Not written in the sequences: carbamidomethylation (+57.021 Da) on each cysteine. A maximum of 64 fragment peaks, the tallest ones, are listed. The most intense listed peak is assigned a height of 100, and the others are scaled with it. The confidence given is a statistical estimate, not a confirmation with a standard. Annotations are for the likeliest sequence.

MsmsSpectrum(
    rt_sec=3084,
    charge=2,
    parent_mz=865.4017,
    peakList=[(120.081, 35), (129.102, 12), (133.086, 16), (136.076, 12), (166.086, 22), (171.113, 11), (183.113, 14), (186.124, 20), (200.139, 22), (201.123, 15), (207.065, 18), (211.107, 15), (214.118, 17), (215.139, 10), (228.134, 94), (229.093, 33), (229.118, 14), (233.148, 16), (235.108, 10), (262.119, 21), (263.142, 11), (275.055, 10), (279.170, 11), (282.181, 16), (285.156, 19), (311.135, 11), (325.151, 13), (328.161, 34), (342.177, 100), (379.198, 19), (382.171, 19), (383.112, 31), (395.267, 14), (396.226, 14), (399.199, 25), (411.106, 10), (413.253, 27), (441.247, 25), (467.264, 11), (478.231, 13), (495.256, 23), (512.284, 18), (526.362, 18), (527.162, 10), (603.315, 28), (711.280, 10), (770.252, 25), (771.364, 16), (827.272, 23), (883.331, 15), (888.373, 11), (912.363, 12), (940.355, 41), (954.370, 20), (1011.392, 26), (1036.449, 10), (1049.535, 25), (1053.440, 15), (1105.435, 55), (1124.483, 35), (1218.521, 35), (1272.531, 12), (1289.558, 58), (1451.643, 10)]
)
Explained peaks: y(1) +F = 166.086, y(2) +L = 279.170, y(10) = 1105.435, y(11) +L = 1218.521, y(12) +A = 1289.558, b(2) +IN = 228.134, b(3) +N = 342.177, b(4) +V = 441.247, b(5) +A = 512.284, b(14) = 1451.643, y(12)-NH3 = 1272.531, b(2)-NH3 = 211.107, b(3)-NH3 = 325.151, b(5)-NH3 = 495.256, a(2) = 200.139, a(4) = 413.253, internal-NVA = 285.156, internal-NNV = 328.161, internal-NNVA = 399.199, immonium F = 120.081
Best hit: INNVALGCGHDNEGLF [firm, 99%]
PTMs: only the fixed ones | Chemical formula: C73H112N22O25S | Monoisotopic mass: 1728.7890 Da | Mass error: -0.1 ppm | Intensity explained: 46% | Cleavages seen: 7 of 15 | Measured neutral mass: 1728.789 Da | Termini: one end was not made by the enzyme

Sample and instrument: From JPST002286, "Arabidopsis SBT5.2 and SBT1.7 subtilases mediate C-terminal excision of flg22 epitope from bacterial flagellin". Recorded for this sample: organism: Arabidopsis thaliana; strain: Columbia; material: leaf apoplastic fluid; genotype: wild type; extract: Lys-C/trypsin digest. Digestion of the proteins employed trypsin. MS instrument: Q Exactive | fragmentation: HCD.